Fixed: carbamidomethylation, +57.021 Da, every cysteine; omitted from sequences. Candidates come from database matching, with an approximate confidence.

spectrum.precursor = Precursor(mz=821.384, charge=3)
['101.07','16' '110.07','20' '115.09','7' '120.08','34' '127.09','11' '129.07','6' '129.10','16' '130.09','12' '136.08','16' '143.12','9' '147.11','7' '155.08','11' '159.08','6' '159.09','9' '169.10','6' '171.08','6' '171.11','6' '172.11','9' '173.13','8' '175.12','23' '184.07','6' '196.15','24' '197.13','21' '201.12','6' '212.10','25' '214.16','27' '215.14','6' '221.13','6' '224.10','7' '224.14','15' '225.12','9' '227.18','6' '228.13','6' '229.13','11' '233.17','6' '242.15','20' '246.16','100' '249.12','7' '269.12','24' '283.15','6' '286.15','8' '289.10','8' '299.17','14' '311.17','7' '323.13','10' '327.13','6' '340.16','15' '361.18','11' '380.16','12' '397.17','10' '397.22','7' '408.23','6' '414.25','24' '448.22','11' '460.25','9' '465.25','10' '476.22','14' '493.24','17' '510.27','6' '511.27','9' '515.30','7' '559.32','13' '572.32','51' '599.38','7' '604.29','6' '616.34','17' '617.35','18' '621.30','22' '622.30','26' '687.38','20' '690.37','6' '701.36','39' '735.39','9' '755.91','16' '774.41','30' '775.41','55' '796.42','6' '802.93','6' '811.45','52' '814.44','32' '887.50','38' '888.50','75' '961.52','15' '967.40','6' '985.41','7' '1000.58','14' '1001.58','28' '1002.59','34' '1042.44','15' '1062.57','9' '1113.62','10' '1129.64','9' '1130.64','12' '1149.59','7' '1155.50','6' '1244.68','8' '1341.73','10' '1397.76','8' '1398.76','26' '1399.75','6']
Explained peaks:
| m/z | ion |
|---|---|
| 175.12 | y1 +R |
| 246.16 | y2 +A |
| 414.25 | y4 +PA |
| 515.30 | y5 +T |
| 572.32 | y6 +G |
| 701.36 | y7 +E |
| 814.44 | y8 +L |
| 961.52 | y9 +F |
| 1062.57 | y10 +T |
| 1149.59 | y11 +S |
| 985.41 | b10 |
| 1042.44 | b11 +G |
| 1155.50 | b12 +L |
| 229.13 | y2-NH3 |
| 397.22 | y4-NH3 |
| 796.42 | y8-H2O |
| 967.40 | b10-H2O |
| 228.13 | int(GLG) |
| 110.07 | imm H |
| 120.08 | imm F |
Putative peptide: GSAMHGDESLGLGTSTFLEGTPAAR (prob. 90%)
PTMs: none
Monoisotopic mass: 2461.1544 Da
Taxon: Neurospora crassa

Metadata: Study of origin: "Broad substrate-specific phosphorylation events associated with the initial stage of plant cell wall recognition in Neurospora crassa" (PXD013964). This one is from Neurospora crassa. Experimental condition: strain: FGSC 2489; genotype: wild type; medium: Vogel's salts, pre-grown on 2% sucrose; treatment: D-galacturonic acid + L-rhamnose; dose: 1 mM each; time: 2 minute. The digest was prepared with trypsin. Measured on Q Exactive.